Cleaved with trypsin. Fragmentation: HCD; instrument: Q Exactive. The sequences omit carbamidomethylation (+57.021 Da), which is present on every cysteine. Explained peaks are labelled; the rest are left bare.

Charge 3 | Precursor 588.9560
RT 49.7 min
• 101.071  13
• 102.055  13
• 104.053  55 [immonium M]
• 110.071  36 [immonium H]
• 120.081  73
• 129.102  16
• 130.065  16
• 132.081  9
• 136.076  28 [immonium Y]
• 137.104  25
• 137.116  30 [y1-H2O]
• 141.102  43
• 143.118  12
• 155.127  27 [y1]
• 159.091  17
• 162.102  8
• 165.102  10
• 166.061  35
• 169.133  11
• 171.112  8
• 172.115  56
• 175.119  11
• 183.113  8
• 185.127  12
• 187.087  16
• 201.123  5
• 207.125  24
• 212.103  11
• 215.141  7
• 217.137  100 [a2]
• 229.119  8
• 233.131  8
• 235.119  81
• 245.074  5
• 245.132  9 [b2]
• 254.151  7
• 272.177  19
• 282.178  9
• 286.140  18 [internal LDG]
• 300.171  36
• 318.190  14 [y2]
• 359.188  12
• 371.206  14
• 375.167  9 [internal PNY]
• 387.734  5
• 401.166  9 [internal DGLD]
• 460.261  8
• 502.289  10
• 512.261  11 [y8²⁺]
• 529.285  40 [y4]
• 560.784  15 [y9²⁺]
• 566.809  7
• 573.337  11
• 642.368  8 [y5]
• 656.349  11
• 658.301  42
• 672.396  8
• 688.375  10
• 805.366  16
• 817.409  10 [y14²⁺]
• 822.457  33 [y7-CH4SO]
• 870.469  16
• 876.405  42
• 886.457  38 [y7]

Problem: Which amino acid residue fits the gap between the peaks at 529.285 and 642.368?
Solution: The match is leucine or isoleucine (L/I): gap 113.083, residue mass 113.084.

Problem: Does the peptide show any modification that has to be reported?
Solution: Yep: oxidation on M10 and a heavy SILAC label on K15.

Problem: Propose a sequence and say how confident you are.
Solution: MLDGLDPHPM(ox)LPNYK(+8)
Probability: 95%
Could also be: none close

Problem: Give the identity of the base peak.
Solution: For m/z 217.137, the assignment is a2: the first 2 residues (ML), charge 1+, minus CO.

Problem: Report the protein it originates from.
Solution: DNA topoisomerase 2-beta (TOP2B, Q02880), residues 900 to 914.

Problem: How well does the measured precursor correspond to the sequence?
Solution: The m/z should be 588.9561 in theory, so the error is -0.3 ppm.